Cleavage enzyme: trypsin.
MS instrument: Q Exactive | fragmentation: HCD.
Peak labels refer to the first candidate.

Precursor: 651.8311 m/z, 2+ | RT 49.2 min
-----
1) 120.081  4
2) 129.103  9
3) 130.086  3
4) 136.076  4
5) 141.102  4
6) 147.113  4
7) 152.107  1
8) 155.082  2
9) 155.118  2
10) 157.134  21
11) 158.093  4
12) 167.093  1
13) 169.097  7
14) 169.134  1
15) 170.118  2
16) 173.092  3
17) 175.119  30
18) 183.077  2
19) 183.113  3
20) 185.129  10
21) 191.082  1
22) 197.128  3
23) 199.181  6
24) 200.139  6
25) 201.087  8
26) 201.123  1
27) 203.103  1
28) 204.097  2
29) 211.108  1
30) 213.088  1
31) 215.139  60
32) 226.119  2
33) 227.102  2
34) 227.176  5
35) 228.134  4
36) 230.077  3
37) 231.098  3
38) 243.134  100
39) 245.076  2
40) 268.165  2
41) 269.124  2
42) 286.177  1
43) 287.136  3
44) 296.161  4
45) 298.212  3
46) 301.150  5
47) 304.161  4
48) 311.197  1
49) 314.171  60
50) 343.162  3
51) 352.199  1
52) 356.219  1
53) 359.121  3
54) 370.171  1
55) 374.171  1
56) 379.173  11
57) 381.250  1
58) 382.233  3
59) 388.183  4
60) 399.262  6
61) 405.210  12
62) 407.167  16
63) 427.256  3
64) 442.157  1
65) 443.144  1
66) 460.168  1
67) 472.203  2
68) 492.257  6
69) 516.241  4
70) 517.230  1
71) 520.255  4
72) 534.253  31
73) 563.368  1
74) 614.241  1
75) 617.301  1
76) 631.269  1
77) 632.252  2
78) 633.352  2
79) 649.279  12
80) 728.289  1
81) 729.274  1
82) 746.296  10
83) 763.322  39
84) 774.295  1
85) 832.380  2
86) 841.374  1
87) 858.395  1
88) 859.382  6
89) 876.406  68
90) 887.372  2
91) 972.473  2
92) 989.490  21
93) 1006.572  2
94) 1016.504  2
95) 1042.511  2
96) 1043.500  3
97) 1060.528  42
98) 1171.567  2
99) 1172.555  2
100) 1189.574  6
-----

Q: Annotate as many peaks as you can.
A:
* 157.13 = int AI-CO
* 158.09 = y1-NH3
* 173.09 = int EA-CO
* 175.12 = y1
* 183.08 = int EA-H2O
* 185.13 = int AI
* 199.18 = int IL-CO
* 200.14 = int LN-CO
* 201.09 = int EA
* 203.10 = int ET-CO
* 213.09 = int ET-H2O
* 215.14 = a2
* 227.18 = int IL
* 228.13 = int LN
* 230.08 = int ND
* 231.10 = int ET
* 243.13 = b2
* 245.08 = int DE
* 286.18 = a3
* 287.14 = y2-NH3
* 296.16 = b3-H2O
* 298.21 = int AIL
* 304.16 = y2
* 314.17 = b3
* 343.16 = int LND
* 359.12 = int NDE
* 388.18 = y3-NH3
* 399.26 = a4
* 405.21 = y3
* 427.26 = b4
* 460.17 = int NDET
* 472.20 = int LNDE
* 516.24 = y4-H2O
* 517.23 = y4-NH3
* 534.25 = y4
* 631.27 = y5-H2O
* 632.25 = y5-NH3
* 649.28 = y5
* 746.30 = y6-NH3
* 763.32 = y6
* 858.40 = y7-H2O
* 859.38 = y7-NH3
* 876.41 = y7
* 972.47 = y8-NH3
* 989.49 = y8
* 1042.51 = y9-H2O
* 1043.50 = y9-NH3
* 1060.53 = y9
* 1171.57 = y10-H2O
* 1189.57 = y10

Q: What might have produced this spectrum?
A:
#1 LEAILNDETER | near certain, 99%

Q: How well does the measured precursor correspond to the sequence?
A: Theoretical m/z = 651.8304, thus error = +1.0 ppm.

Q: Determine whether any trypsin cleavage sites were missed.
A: No, none.

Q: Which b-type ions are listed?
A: b2, b3 and b4.